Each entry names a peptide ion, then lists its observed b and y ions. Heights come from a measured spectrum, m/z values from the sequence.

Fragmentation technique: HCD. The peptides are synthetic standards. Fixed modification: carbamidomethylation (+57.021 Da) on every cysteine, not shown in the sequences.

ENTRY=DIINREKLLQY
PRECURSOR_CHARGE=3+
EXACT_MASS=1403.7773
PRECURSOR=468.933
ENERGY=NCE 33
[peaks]
182.081	100 (y1)
229.118	46 (b2)
310.140	11 (y2)
342.202	6 (b3)
491.788	8 (b8 2+)
532.298	9 (y8 2+)
548.330	7 (b9 2+)
588.840	73 (y9 2+)
741.389	10 (b6)
869.484	9 (b7)

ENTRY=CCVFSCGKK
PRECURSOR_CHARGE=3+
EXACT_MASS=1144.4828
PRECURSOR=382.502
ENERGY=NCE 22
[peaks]
147.113	40 (y1)
246.634	16 (y4 2+)
290.150	35 (y5 2+)
321.069	33 (b2)
332.229	36 (y3)
363.684	76 (y6 2+)
413.218	100 (y7 2+)
420.137	61 (b3)
492.260	54 (y4)
493.233	49 (y8 2+)
567.205	22 (b4)
579.292	75 (y5)
654.237	5 (b5)
726.360	33 (y6)

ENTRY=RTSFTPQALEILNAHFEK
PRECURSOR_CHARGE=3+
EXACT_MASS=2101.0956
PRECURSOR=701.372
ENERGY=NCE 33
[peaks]
147.113	26 (y1)
276.155	3 (y2)
297.156	12 (b5 2+)
345.682	5 (b6 2+)
409.711	16 (b7 2+)
423.224	17 (y3)
429.727	4 (y7 2+)
445.230	49 (b8 2+)
492.257	16 (b4)
501.772	5 (b9 2+)
550.790	4 (y9 2+)
560.283	24 (y4)
566.293	12 (b10 2+)
593.304	100 (b5)
631.320	18 (y5)
745.363	39 (y6)
755.407	4 (y13 2+)
818.416	36 (b7)
840.447	8 (b15 2+)
858.447	43 (y7)
889.453	75 (b8)
971.531	41 (y8)
1002.537	13 (b9)
1100.573	33 (y9)
1131.579	30 (b10)
1213.658	15 (y10)
1244.663	5 (b11)
1284.695	11 (y11)
1542.828	4 (b14)

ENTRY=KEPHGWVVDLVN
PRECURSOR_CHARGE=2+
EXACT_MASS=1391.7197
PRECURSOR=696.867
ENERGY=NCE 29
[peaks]
133.061	35 (y1)
232.129	23 (y2)
258.145	3 (b2)
345.213	2 (y3)
355.198	1 (b3)
368.182	2 (b6 2+)
417.716	6 (b7 2+)
460.240	1 (y4)
467.251	6 (b8 2+)
492.257	8 (b4)
524.764	77 (b9 2+)
549.278	3 (b5)
559.309	3 (y5)
581.306	100 (b10 2+)
630.840	46 (b11 2+)
658.377	1 (y6)
735.357	7 (b6)
834.426	11 (b7)
933.494	10 (b8)
1048.521	23 (b9)
1135.589	3 (y10)
1161.605	35 (b10)
1260.674	11 (b11)

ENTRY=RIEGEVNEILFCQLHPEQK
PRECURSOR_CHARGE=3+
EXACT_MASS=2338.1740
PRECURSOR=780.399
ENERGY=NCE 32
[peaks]
147.113	8 (y1)
270.192	2 (b2)
275.171	14 (y2)
293.153	1 (b5 2+)
319.666	3 (y5 2+)
342.687	2 (b6 2+)
399.235	7 (b3)
399.709	5 (b7 2+)
404.214	4 (y3)
440.238	1 (y7 2+)
464.230	35 (b8 2+)
501.267	83 (y4)
520.253	7 (y8 2+)
520.772	14 (b9 2+)
577.314	8 (b10 2+)
585.299	24 (b5)
593.787	8 (y9 2+)
638.326	20 (y5)
650.329	7 (y10 2+)
650.848	4 (b11 2+)
684.367	28 (b6)
706.871	2 (y11 2+)
730.864	2 (b12 2+)
751.410	10 (y6)
771.393	5 (y12 2+)
794.893	1 (b13 2+)
798.410	32 (b7)
828.414	1 (y13 2+)
851.435	2 (b14 2+)
879.468	9 (y7)
919.965	9 (b15 2+)
927.453	100 (b8)
1033.012	3 (b17 2+)
1039.499	28 (y8)
1040.537	58 (b9)
1097.042	2 (b18 2+)
1153.621	29 (b10)
1186.567	34 (y9)
1299.651	22 (y10)
1300.690	24 (b11)
1412.735	3 (y11)
1460.720	1 (b12)
1588.779	3 (b13)
1701.863	6 (b14)

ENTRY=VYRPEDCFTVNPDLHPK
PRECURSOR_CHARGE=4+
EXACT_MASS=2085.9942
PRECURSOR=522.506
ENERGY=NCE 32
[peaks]
147.113	8 (y1)
191.116	1 (y3 2+)
210.124	1 (b3 2+)
244.166	40 (y2)
247.658	2 (y4 2+)
263.139	6 (b2)
353.698	64 (y6 2+)
380.685	4 (b6 2+)
381.224	11 (y3)
410.719	14 (y7 2+)
419.240	19 (b3)
443.220	1 (y11 3+)
460.700	20 (b7 2+)
494.309	27 (y4)
510.777	1 (y9 2+)
534.234	14 (b8 2+)
584.311	1 (y10 2+)
584.758	35 (b9 2+)
609.336	21 (y5)
634.292	3 (b10 2+)
645.336	8 (b5)
706.388	100 (y6)
760.362	35 (b6)
820.431	34 (y7)
919.500	7 (y8)
920.393	32 (b7)
1020.547	3 (y9)
1067.462	14 (b8)
1168.509	13 (b9)
1267.578	1 (b10)

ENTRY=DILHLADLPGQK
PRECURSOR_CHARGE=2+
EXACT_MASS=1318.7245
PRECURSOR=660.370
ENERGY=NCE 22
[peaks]
147.113	23 (y1)
229.118	27 (b2)
429.246	23 (y4)
479.261	24 (b4)
489.772	74 (y9 2+)
542.330	28 (y5)
546.314	100 (y10 2+)
592.345	31 (b5)
728.394	97 (y7)
778.409	27 (b7)
841.478	64 (y8)
891.493	26 (b8)

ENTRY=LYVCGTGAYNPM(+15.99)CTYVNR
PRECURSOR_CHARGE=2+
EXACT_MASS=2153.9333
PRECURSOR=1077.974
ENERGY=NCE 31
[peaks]
175.119	20 (y1)
277.155	69 (b2)
289.162	20 (y2)
376.223	21 (b3)
388.230	13 (y3)
551.294	12 (y4)
652.341	12 (y5)
812.372	15 (y6)
822.381	8 (b8)
890.366	6 (y15 2+)
1056.460	100 (y8)
1170.503	46 (y9)
1333.566	37 (y10)
1404.604	12 (y11)
1461.625	32 (y12)
1562.673	6 (y13)
1619.694	22 (y14)
1779.725	11 (y15)

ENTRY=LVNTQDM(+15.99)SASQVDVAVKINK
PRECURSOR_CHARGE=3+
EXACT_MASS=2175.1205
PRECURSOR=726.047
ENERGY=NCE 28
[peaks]
147.113	15 (y1)
213.160	54 (b2)
261.156	13 (y2)
327.203	27 (b3)
386.258	15 (y7 2+)
493.306	12 (y9 2+)
502.335	38 (y4)
600.851	10 (y11 2+)
672.440	50 (y6)
753.403	11 (y14 2+)
771.509	13 (y7)
810.917	46 (y15 2+)
874.946	31 (y16 2+)
886.536	60 (y8)
901.951	30 (b17 2+)
925.470	39 (y17 2+)
958.493	44 (b18 2+)
982.491	100 (y18 2+)
985.604	34 (y9)